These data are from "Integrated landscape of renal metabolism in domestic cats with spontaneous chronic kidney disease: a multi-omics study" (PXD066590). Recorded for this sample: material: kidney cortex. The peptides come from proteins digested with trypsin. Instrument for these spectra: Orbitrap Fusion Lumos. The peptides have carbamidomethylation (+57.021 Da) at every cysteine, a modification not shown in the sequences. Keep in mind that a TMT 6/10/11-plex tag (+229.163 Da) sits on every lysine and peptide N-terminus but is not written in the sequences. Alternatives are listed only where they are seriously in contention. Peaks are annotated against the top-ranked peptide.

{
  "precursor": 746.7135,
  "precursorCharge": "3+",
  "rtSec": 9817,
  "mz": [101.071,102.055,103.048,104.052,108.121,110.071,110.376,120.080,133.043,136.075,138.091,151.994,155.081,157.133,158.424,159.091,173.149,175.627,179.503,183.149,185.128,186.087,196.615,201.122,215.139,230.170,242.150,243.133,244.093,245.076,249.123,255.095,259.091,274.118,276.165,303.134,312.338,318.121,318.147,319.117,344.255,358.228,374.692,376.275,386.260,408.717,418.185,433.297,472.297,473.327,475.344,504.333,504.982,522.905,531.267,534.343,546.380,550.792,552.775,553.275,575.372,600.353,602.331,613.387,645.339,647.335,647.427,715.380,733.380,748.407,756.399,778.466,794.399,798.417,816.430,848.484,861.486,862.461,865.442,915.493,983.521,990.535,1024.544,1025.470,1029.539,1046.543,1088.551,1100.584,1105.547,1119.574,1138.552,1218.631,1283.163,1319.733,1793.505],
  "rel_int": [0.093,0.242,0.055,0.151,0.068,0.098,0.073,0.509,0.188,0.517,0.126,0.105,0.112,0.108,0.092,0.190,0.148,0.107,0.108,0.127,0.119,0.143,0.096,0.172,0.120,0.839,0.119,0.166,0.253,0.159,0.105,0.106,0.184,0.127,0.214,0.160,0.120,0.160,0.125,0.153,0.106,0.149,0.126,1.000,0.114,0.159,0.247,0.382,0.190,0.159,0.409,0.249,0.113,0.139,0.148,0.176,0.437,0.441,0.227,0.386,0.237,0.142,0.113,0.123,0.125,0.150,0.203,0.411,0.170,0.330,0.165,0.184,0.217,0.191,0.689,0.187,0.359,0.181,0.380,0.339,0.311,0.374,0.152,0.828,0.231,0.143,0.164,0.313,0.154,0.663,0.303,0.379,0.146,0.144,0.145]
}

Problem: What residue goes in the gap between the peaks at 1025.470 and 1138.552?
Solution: For a gap of 113.082, the match is leucine or isoleucine (L/I), with residue mass 113.084.

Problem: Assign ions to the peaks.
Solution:
y2	276.17
y5	647.34
y6	794.40
y7	865.44
y8	1025.47
y9	1138.55
b1	358.23
b3	600.35
b4	715.38
b5	816.43
b6	915.49
b7	1029.54
b8	1100.58
b5-H2O	798.42
Imm-Q	101.07
Imm-E	102.06
Imm-F	120.08
Imm-C(cam)	133.04
cleaved tag	230.17

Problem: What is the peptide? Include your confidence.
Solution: QIEDTVNAICAFLEETR - 0.99

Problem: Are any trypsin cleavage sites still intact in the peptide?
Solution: No, none.